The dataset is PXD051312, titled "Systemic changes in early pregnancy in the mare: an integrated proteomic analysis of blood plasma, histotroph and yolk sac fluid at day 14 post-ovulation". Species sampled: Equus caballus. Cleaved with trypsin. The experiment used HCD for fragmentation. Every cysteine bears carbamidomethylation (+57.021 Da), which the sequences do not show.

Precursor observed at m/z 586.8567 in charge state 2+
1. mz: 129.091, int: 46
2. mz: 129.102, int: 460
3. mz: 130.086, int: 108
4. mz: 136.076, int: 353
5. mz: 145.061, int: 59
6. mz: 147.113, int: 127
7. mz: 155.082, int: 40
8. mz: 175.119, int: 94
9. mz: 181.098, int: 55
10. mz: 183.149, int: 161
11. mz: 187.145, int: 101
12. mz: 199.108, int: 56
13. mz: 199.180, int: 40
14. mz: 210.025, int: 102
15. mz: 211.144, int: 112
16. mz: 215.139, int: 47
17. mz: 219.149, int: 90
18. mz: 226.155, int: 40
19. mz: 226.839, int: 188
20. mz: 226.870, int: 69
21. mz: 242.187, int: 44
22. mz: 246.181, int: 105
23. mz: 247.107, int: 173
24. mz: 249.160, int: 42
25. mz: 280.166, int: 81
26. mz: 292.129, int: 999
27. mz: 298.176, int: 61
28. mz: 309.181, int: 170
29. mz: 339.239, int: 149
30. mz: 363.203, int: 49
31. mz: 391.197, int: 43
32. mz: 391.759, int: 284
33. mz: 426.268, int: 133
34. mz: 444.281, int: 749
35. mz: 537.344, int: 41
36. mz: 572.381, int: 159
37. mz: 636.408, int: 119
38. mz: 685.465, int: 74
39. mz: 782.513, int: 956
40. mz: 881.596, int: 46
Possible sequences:
- SGFVPLKPTVK - secure
Mods: none
Molecular formula: C56H93N13O14
Precursor mass error: +2.0 ppm
Bond coverage: 8 of 10
Order not shown by the fragments: S1-G2, P8-T9
Labelled peaks: y(1) (147.113), y(2) (246.181), y(4) (444.281), y(5) (572.381), y(6) (685.465), y(7) (782.513), y(7)++ (391.759), b(2) (145.061), b(3) (292.129), b(4) (391.197), y(1)-H2O (129.102), y(1)-NH3 (130.086), y(4)-H2O (426.268), a(4) (363.203), int. PT-H2O (181.098), int. PL-CO (183.149), int. PT (199.108), int. PL (211.144), int. KP (226.155), int. LK (242.187), int. PTV-H2O (280.166), int. PTV (298.176), int. PLK (339.239), int. PLKPT (537.344), int. PLKPTV (636.408)